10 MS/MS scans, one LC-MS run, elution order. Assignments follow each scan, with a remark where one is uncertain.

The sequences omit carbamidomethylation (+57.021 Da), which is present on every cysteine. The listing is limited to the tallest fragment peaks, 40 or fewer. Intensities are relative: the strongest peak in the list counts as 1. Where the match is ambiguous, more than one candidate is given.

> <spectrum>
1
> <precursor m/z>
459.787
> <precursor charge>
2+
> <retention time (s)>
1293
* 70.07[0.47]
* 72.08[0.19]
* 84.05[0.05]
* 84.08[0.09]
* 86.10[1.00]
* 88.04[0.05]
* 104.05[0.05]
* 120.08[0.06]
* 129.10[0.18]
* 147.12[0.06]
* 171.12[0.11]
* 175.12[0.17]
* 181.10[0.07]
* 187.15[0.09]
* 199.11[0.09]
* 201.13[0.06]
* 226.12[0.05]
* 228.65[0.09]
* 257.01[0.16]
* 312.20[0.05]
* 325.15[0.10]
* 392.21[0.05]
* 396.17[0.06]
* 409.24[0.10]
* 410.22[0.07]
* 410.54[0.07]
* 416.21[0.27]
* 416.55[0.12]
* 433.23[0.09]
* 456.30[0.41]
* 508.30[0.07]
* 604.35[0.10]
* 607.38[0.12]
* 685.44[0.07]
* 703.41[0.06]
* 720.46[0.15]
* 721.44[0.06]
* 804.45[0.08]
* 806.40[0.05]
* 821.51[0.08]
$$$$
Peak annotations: 175.12 y1 +R, 409.24 y3 +PH, 508.30 y4 +V, 720.46 y6 +LV, 821.51 y7 +T, 199.11 b2 +PT, 312.20 b3 +L, 607.38 b6 +VVP, 392.21 y3-NH3, 181.10 b2-H2O, 171.12 a2, 70.07 immonium P, 72.08 immonium V, 86.10 immonium L/I
Candidates, best first:
1) PTLVVPHR (98%)
Bond coverage: 7 of 7
Peptide ends: one end was not made by the enzyme
Order taken from the database: none

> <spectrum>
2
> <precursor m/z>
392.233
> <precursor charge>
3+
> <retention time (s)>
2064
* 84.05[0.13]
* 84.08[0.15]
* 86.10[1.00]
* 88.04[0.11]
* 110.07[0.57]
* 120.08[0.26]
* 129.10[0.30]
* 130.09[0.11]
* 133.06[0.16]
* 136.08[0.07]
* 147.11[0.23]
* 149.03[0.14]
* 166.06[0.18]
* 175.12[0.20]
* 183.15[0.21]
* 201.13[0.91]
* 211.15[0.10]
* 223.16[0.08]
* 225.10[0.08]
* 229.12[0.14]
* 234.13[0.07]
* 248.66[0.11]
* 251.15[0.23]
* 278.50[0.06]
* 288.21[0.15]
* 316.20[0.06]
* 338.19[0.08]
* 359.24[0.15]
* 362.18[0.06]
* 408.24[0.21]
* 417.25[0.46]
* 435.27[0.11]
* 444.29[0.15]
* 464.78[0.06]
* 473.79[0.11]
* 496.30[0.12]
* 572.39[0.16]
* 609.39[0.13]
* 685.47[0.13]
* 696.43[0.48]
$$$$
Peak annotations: 175.12 y1 +R, 359.24 y3 +LA, 496.30 y4 +H, 248.66 y4 2+, 609.39 y5 +I, 696.43 y6 +S, 417.25 y7 2+ +H, 278.50 y7 3+, 473.79 y8 2+ +I, 316.20 y8 3+, 229.12 b2 +DI, 408.24 y7-H2O 2+, 464.78 y8-H2O 2+, 88.04 a1, 201.13 a2, 223.16 IH-CO internal, 225.10 HS internal, 251.15 IH internal, 338.19 IHS internal, 86.10 immonium L/I, 110.07 immonium H
Candidates, best first:
1) DIIHSIHLAR (99%)
Bond coverage: 7 of 9
Peptide ends: one end was not made by the enzyme
Order taken from the database: D1-I2, L8-A9

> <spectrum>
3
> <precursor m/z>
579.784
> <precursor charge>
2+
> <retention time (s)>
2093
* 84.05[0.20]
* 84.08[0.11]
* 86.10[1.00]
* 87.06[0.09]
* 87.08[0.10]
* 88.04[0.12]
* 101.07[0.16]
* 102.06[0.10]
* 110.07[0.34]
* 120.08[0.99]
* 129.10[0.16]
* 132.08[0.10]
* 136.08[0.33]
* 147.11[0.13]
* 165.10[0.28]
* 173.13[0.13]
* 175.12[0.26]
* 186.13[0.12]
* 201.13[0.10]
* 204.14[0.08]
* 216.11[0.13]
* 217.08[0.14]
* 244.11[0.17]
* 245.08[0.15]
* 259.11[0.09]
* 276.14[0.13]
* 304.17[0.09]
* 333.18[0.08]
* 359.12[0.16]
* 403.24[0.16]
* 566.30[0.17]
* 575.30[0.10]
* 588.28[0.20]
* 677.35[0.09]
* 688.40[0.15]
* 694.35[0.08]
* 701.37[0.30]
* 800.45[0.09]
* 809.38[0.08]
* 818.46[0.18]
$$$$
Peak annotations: 175.12 y1 +R, 588.28 y4 +SYY, 701.37 y5 +L, 800.45 y6 +V, 245.08 b2 +DE, 359.12 b3 +N, 88.04 a1, 217.08 a2, 84.05 immonium E-H2O, 86.10 immonium L/I, 87.06 immonium N, 102.06 immonium E, 136.08 immonium Y
Candidates, best first:
1) DENVLSYYR (99%)
Bond coverage: 5 of 8
Peptide ends: one end was not made by the enzyme
Order taken from the database: D1-E2, S6-Y8

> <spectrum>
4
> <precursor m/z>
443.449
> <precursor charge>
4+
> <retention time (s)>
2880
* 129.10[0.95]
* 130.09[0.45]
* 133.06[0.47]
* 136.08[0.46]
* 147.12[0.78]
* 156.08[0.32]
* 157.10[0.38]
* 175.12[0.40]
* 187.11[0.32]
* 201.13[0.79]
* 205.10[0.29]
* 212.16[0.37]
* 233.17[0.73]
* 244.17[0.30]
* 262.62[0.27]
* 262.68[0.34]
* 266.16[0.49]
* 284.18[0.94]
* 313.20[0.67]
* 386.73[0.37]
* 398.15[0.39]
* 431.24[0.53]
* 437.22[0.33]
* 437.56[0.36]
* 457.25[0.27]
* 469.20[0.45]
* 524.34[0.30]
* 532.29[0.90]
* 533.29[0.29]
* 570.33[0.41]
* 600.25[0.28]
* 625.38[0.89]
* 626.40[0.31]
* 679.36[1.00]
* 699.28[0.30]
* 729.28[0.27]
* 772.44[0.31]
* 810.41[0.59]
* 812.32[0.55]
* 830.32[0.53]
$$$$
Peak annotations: 147.12 y1 +K, 284.18 y2 +H, 431.24 y3 +F, 532.29 y4 +T, 679.36 y5 +F, 810.41 y6 +M, 398.15 b3 +MEH, 469.20 b4 +A, 729.28 b6 +ME, 830.32 b7 +T, 129.10 y1-H2O, 130.09 y1-NH3, 266.16 y2-H2O, 812.32 b7-H2O
Candidates, best first:
1) MEHAMETMMFTFHK (99%)
Bond coverage: 10 of 13
Peptide ends: one end was not made by the enzyme
Order taken from the database: M1-H3, M5-E6

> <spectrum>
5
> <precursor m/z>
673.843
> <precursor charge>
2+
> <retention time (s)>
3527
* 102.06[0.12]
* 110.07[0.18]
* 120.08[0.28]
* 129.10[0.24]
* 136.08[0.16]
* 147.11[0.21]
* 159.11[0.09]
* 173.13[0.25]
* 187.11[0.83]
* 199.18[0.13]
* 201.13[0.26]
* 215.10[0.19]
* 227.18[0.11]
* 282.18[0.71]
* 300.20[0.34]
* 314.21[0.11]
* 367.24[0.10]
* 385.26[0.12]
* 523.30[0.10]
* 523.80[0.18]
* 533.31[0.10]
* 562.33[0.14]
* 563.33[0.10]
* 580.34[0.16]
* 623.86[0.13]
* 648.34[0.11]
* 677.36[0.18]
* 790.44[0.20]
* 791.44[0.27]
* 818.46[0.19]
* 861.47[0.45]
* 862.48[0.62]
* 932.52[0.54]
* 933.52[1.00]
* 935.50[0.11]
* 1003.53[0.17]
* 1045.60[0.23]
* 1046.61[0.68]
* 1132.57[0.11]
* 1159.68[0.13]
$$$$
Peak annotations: 147.11 y1 +K, 533.31 y4 +WSL, 648.34 y5 +D, 1003.53 y9, 1132.57 y10 +E, 215.10 b2 +DV, 129.10 y1-H2O, 187.11 a2, 102.06 immonium E
Candidates, best first:
1) DVEGQGLDWSLK (90%)
Bond coverage: 5 of 11
Peptide ends: one end was not made by the enzyme
Order taken from the database: D1-V2, G4-L7, W9-L11

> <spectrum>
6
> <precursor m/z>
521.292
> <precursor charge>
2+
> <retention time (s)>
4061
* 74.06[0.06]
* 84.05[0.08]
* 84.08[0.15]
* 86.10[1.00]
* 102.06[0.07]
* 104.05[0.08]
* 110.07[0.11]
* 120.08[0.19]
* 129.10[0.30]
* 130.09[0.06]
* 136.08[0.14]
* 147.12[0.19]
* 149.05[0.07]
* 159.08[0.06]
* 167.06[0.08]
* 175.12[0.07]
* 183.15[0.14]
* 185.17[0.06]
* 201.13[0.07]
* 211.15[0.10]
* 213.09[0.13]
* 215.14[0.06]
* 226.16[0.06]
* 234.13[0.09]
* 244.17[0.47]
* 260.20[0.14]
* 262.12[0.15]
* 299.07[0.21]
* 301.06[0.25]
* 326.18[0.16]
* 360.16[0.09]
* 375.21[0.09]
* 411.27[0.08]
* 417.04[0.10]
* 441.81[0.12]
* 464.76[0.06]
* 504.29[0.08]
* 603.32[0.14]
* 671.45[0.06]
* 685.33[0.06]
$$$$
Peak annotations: 147.12 y1 +K, 244.17 y2 +P, 603.32 y5 +PFD, 211.15 b2 +LP, 326.18 b3 +D, 129.10 y1-H2O, 130.09 y1-NH3, 226.16 y2-H2O, 183.15 a2, 213.09 PD internal, 685.33 PDIPFD internal, 84.08 immonium K-NH3, 86.10 immonium L/I, 120.08 immonium F
Candidates, best first:
1) LPDIPFDPK (99%)
Bond coverage: 5 of 8
Peptide ends: one end was not made by the enzyme
Order taken from the database: L1-P2, P5-D7

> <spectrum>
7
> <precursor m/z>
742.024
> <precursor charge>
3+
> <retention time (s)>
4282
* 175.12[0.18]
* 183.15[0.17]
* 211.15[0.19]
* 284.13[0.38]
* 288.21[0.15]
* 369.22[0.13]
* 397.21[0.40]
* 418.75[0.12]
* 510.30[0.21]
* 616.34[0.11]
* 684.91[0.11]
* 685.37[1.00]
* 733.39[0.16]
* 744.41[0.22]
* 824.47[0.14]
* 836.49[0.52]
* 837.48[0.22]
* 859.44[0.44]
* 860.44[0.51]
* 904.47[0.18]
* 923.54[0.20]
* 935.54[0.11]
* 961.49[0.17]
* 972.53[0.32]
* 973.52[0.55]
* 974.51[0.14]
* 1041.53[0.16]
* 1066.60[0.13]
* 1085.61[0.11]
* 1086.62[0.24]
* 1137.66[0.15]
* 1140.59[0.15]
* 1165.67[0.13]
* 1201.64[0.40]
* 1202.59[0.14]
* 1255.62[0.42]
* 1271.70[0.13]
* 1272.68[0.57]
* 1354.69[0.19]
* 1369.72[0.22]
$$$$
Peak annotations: 175.12 y1 +R, 836.49 y8, 418.75 y8 2+, 935.54 y9 +V, 1066.60 y10 +M
Candidates, best first:
1) DDYQECYLAMVPSHAVVAR (60%)

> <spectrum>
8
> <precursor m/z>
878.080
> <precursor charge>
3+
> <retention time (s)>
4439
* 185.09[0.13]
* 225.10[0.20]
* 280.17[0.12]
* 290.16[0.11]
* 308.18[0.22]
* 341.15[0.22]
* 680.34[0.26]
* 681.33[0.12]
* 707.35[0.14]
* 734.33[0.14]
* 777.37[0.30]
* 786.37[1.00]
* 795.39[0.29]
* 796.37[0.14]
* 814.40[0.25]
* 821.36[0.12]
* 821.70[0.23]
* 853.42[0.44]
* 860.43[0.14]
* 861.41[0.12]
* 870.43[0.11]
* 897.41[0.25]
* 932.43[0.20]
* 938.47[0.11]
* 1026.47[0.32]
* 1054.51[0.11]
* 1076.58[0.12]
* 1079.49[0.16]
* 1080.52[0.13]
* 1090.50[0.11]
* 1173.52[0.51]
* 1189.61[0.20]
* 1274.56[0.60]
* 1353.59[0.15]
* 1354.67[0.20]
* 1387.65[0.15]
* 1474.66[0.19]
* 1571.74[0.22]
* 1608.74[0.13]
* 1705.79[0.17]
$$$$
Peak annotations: 680.34 y5, 795.39 y6 +N(deam), 932.43 y7 +H, 1353.59 y10 +CNF, 308.18 b3 +GIH, 1079.49 b9, 777.37 b13 2+, 290.16 b3-H2O, 734.33 b6-H2O
Candidates, best first:
1) GIHFCHDLVSLCNFHN(deam)YDNLR (85%)
Bond coverage: 7 of 20
Order taken from the database: G1-H3, F4-V9, S10-L11, C12-N13, Y17-R21

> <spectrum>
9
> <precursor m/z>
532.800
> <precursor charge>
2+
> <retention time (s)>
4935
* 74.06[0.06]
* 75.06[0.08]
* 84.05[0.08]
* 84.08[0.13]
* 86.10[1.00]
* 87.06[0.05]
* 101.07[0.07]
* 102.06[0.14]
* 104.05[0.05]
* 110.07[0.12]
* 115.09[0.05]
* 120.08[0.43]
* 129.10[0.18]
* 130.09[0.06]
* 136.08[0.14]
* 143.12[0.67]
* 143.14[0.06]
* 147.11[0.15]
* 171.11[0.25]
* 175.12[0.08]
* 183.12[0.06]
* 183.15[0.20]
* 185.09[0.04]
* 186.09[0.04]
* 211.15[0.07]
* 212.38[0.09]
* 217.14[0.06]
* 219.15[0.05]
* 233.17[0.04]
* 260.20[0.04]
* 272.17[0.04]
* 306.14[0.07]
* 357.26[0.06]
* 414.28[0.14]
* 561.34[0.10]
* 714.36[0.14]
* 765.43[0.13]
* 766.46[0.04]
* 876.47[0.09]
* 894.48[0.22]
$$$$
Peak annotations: 147.11 y1 +K, 260.20 y2 +L, 357.26 y3 +P, 414.28 y4 +G, 561.34 y5 +F, 765.43 y7 +GF, 894.48 y8 +E, 171.11 b2 +GI, 129.10 y1-H2O, 130.09 y1-NH3, 876.47 y8-H2O, 143.12 a2, 183.15 PL-CO internal, 211.15 PL internal, 84.05 immonium E-H2O, 84.08 immonium K-NH3, 86.10 immonium L/I, 102.06 immonium E, 120.08 immonium F
Candidates, best first:
1) GIEGFFGPLK (99%)
Bond coverage: 7 of 9
Peptide ends: one end was not made by the enzyme
Order taken from the database: G1-I2, G4-F5

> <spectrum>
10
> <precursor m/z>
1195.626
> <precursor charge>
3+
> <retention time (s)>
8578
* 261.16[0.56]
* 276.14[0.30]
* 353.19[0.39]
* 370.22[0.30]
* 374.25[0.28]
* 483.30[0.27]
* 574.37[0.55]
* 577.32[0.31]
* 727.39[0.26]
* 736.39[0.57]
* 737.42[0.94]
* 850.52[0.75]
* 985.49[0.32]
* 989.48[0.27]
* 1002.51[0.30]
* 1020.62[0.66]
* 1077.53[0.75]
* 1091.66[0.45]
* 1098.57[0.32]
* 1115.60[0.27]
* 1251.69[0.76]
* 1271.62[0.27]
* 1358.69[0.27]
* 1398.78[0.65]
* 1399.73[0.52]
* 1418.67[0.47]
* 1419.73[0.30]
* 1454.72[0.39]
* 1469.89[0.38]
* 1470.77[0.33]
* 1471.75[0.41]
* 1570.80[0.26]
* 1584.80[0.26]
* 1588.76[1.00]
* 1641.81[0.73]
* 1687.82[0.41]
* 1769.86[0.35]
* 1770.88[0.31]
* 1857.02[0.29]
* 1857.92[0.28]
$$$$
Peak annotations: 1271.62 y11, 1418.67 y12 +F, 1588.76 y14 +GL, 1687.82 y15 +V, 276.14 b2 +FQ, 1419.73 b13, 1570.80 y14-H2O, 989.48 b18-NH3 2+
Candidates, best first:
1) FQSSAVMALQEAREAYLVGLFEDTNLCAIHAK picked at isotope +2 (50%)

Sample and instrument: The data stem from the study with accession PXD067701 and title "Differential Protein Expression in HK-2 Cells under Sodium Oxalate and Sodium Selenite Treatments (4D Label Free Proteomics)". The origin of the sample is Homo sapiens. Sample conditions: strain: HK-2; material: cells; treatment: sodium oxalate. Digestion was done with trypsin. Spectra from Q Exactive, fragmentation method HCD.